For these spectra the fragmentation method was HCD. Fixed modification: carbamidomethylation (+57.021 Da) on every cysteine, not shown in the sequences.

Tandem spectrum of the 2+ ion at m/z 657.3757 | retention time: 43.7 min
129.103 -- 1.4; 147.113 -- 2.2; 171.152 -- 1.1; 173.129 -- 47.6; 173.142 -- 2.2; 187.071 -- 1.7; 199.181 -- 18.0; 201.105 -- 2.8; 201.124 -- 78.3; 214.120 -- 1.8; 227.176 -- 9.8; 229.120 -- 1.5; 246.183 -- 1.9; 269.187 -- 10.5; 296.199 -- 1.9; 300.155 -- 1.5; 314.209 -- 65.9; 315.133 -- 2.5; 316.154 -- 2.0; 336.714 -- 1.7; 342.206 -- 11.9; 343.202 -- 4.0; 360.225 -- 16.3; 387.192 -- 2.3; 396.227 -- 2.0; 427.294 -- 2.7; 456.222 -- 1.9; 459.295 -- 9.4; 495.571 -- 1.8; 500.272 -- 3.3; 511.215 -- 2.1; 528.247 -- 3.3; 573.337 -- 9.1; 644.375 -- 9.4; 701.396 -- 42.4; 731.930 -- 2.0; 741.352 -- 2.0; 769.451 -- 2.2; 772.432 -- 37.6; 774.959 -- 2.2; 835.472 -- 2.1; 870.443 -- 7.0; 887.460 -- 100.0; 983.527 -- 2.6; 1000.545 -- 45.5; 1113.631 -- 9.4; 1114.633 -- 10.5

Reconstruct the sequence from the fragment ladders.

Given a precursor m/z of 657.3757 and a charge of 2+, the neutral mass equals 1312.737 Da.

y series | from C-terminus | start H2O + H+ (19.018):
y1 147.113: +128.095 = K
y2 246.183: +99.070 = V
y3 360.225: +114.042 = N
y4 459.295: +99.070 = V
y5 573.337: +114.042 = N
y6 644.375: +71.038 = A
y7 701.396: +57.021 = G
y8 772.432: +71.036 = A
y9 887.460: +115.028 = D
y10 1000.545: +113.085 = L/I
y11 1113.631: +113.086 = L/I
From the last y ion to the intact peptide (MH+): 200.11 = perhaps L/I + S, or T + V (order unknown)

With a proton (1.007) as the starting point, the b ladder from the N-terminus reads:
b2 201.124: +200.117 = perhaps L/I + S, or T + V (order unknown)
b3 314.209: +113.085 = L/I
b4 427.294: +113.085 = L/I

Sequence with mass gaps: <gap 200.117>LLDAGANVNVK. Each L may be isoleucine.

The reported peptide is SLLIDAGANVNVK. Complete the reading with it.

Gap 200.117 -> SL (200.116)
The peptide's calculated mass is 1312.735 Da.

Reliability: almost certain
Marked peaks: y1 = 147.113, y2 = 246.183, y3 = 360.225, y4 = 459.295, y5 = 573.337, y6 = 644.375, y7 = 701.396, y8 = 772.432, y9 = 887.460, y10 = 1000.545, y11 = 1113.631, b2 = 201.124, b3 = 314.209, b4 = 427.294, y1-H2O = 129.103, y3-NH3 = 343.202, y9-NH3 = 870.443, y10-NH3 = 983.527, b3-H2O = 296.199, a2 = 173.129, internal-DA = 187.071, internal-LL-CO = 199.181, internal-NV = 214.120, internal-LL = 227.176, internal-ID = 229.120, internal-IDA = 300.155, internal-DAGA = 315.133, internal-LID = 342.206, y11 isotope = 1114.633